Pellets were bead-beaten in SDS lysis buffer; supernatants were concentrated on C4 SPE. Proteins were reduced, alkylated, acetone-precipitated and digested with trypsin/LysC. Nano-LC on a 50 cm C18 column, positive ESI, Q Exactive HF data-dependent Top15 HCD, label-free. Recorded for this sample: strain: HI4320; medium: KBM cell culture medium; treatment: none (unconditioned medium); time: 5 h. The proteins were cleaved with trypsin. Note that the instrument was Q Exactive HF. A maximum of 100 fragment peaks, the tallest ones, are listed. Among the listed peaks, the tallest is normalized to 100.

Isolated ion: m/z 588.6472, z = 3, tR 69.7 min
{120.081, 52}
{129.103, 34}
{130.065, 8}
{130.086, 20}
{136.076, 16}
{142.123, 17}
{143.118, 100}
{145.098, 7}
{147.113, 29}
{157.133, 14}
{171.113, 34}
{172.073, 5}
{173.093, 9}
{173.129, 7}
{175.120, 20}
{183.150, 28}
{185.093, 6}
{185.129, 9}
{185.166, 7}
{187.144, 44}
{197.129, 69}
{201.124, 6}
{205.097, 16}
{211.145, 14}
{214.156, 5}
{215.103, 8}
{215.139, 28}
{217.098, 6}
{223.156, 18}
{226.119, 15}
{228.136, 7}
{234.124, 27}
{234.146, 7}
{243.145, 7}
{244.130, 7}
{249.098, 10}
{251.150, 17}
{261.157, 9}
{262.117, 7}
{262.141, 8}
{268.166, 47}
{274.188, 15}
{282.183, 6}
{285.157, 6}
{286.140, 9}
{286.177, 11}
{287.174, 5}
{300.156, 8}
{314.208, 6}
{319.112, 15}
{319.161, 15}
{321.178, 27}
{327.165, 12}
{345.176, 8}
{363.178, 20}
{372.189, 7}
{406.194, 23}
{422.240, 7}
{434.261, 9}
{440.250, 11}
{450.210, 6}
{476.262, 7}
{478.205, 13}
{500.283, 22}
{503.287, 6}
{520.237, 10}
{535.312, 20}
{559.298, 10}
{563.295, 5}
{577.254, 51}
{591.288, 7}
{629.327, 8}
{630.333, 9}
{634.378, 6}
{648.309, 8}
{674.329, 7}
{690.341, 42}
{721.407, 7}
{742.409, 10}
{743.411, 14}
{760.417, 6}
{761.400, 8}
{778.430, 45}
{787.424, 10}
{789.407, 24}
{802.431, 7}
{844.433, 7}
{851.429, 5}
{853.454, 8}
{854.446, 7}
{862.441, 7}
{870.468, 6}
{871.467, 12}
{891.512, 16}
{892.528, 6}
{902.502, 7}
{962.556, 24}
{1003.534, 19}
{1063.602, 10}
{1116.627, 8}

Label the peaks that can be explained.
y1 (147.113); y2 (262.141); y3 (319.161); y4 (406.194); y5 (520.237); y6 (577.254); y7 (690.341); y8 (789.407); y9 (902.502); y10 (1003.534); y11 (1116.627); b2 (171.113); b3 (286.140); b6 (648.309); b7 (761.400); b8 (862.441); y1-H2O (129.103); y1-NH3 (130.086); y2-H2O (244.130); b8-H2O (844.433); a2 (143.118); int. LGN (285.157); int. TIV (314.208); int. PQH (363.178); int. LGNS (372.189); int. PQHI (476.262); int. DPQH (478.205)

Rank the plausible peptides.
{"AVDPQHITIVLGNSGDK": "99%"}
Likely co-fragmented peptide: ITALGSVTISSK, 2+, precursor 588.85. Ions: b2 (215.139); y2 (234.146); b3 (286.177); y3 (321.178); y4 (434.261); y5 (535.312); y6 (634.378); y7 (721.407); y8 (778.430); y9 (891.512); y10 (962.556); y11 (1063.602)